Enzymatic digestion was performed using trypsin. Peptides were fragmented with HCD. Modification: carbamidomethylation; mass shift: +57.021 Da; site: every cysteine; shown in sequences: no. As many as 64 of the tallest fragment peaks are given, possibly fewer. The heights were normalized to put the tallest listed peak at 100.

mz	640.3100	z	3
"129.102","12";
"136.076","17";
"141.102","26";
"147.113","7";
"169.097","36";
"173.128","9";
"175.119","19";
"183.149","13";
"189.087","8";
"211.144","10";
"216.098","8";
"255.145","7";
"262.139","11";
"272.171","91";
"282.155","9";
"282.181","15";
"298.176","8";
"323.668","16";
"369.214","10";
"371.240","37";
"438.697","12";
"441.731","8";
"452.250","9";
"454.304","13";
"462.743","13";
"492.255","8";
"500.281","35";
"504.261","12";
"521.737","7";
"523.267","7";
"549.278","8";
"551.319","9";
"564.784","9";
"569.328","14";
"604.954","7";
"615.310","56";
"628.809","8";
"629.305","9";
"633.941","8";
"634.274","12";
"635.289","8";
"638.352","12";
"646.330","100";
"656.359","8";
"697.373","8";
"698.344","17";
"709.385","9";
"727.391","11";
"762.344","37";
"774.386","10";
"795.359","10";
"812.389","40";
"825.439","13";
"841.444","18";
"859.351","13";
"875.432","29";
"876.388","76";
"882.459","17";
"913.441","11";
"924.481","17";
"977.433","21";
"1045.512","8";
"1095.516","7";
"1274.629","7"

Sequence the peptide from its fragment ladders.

From precursor m/z 640.3100 and charge 3+, the neutral mass comes to 1917.908 Da.

y-ion ladder, read starting at the C-terminus, from H2O plus a proton (19.018):
y1 175.119: +156.101 = R
y2 272.171: +97.052 = P
y3 371.240: +99.069 = V
y4 500.281: +129.041 = E
y5 615.310: +115.029 = D
y6 762.344: +147.034 = M(+15.99)
y7 876.388: +114.044 = N
y8 977.433: +101.045 = T
Gap from the last y ion to MH+: 941.48 = a gap (residues unknown)

b ladder, starting at 1.007 for a proton, read from the N-terminus:
b2 169.097: +168.090 = a gap that could be A + P
b3 282.181: +113.084 = L/I
b4 369.214: +87.033 = S
b6 569.328: +200.114 = a gap that could be L/I + S, or T + V
b7 656.359: +87.031 = S
b8 727.391: +71.032 = A
b9 841.444: +114.053 = N

From b 841.444, y 977.433 and the neutral mass: 101.05 = T

That gives <gap 168.090>LS<gap 200.114>SANTTNM[+15.9949]DEVPR; these steps do not settle the rest. L is written for L/I.

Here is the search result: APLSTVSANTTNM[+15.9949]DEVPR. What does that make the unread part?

AP accounts for the 168.090 gap (calc. 168.090).
TV accounts for the 200.114 gap (calc. 200.116).
The whole peptide comes to 1917.910 Da, against 1917.908 measured.

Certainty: firm
Peak identities:
175.119 → y1
272.171 → y2
371.240 → y3
500.281 → y4
615.310 → y5
762.344 → y6
876.388 → y7
438.697 → y7^2
977.433 → y8
169.097 → b2
282.181 → b3
369.214 → b4
569.328 → b6
656.359 → b7
727.391 → b8
841.444 → b9
255.145 → y2-NH3
698.344 → y6-CH4SO
812.389 → y7-CH4SO
859.351 → y7-NH3
913.441 → y8-CH4SO
452.250 → b5-H2O
551.319 → b6-H2O
638.352 → b7-H2O
709.385 → b8-H2O
924.481 → b10-H2O
141.102 → a2
183.149 → int. PL-CO
189.087 → int. ST
211.144 → int. PL
216.098 → int. NT
298.176 → int. PLS